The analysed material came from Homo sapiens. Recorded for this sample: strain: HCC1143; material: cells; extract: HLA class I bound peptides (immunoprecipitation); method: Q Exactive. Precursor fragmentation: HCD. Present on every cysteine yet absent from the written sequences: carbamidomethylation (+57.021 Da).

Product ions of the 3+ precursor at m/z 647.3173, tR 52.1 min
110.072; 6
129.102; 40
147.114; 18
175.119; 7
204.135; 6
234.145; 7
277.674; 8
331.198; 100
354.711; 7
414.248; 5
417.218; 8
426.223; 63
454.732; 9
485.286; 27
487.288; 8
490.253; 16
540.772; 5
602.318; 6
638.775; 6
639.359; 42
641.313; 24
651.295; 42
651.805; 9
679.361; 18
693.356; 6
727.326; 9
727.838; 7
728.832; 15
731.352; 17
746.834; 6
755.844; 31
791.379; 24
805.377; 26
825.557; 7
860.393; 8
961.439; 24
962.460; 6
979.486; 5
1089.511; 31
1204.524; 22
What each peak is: 147.114 is y1, 234.145 is y2, 331.198 is y3, 487.288 is y5, 602.318 is y6, 731.352 is y7, 860.393 is y8, 961.439 is y9, 1089.511 is y11, 1204.524 is y12, 651.295 is y13^2, 414.248 is b3, 485.286 is b4, 639.359 is b6, 426.223 is b8^2, 454.732 is b9^2, 979.486 is b10, 490.253 is b10^2, 540.772 is b11^2, 727.326 is b14^2, 755.844 is b15^2, 805.377 is b16^2, 129.102 is y1-H2O, 417.218 is b8-H2O^2, 962.460 is b10-NH3, 746.834 is b15-H2O^2, 641.313 is parent-H2O^3
Hits:
  RKEAPGPN(+0.98)GATEEDGVPSK: 99%
Chemical formula: C80H130N24O32 | Matched intensity: 83% | Bond coverage: 15 of 18 | Organism: Homo sapiens | Residues whose order the peaks leave open: R1-E3, P5-G6